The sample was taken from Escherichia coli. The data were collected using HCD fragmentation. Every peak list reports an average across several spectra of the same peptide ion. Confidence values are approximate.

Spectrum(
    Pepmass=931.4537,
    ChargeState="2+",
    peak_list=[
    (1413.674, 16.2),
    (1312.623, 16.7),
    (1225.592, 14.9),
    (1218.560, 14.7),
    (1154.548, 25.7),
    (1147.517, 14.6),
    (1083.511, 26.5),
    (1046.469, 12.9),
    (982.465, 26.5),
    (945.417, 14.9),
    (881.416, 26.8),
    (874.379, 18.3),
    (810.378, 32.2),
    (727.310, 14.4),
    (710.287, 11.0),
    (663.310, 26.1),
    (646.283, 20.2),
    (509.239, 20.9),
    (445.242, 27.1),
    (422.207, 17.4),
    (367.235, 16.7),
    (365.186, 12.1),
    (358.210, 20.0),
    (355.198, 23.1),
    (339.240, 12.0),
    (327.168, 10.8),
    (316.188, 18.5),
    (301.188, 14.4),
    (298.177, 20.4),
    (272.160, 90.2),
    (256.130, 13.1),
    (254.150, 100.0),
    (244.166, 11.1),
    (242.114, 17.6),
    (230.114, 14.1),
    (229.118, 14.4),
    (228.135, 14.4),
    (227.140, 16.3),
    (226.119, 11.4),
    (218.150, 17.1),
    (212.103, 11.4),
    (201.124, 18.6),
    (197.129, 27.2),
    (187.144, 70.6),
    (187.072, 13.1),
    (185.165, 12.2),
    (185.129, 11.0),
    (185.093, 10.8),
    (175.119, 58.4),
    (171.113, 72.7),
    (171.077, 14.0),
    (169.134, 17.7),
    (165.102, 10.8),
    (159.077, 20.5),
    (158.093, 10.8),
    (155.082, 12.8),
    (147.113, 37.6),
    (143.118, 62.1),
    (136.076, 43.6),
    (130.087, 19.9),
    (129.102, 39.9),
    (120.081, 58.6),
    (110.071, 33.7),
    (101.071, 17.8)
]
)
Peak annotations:
y1+ +K 147.113
y2+ +A 218.150
y3+ +M(+15.99) 365.186
y4+ +G 422.207
y5+ +S 509.239
y6+ +W(+31.99) 727.310
y7+ +F 874.379
y8+ +A 945.417
y9+ +T 1046.469
y10+ +T 1147.517
y11+ +A 1218.560
b2+ +GI 171.113
b3+ +T 272.160
y1-H2O+ 129.102
y1-NH3+ 130.087
y2-NH3+ 201.124
y3-CH4SO+ 301.188
y4-CH4SO+ 358.210
y5-CH4SO+ 445.242
y6-CH4SO+ 663.310
y6-NH3+ 710.287
y7-CH4SO+ 810.378
y8-CH4SO+ 881.416
y9-CH4SO+ 982.465
y10-CH4SO+ 1083.511
y11-CH4SO+ 1154.548
y12-CH4SO+ 1225.592
y13-CH4SO+ 1312.623
y14-CH4SO+ 1413.674
b3-H2O+ 254.150
b4-H2O+ 367.235
a2+ 143.118
a3+ 244.166
int SA 159.077
int SAA-H2O 212.103
int SAA 230.114
int TIT-H2O 298.177
int TIT 316.188
imm. F 120.081
Sequence: GITITSAATTAFW(+31.99)SGM(+15.99)AK, 99%
Chemical formula: C81H128N20O28S
Bonds covered: 13 of 17
Source protein: Elongation factor G (fusA, P0A6M8)
Residues the ladder does not order: G1-I2, I4-A7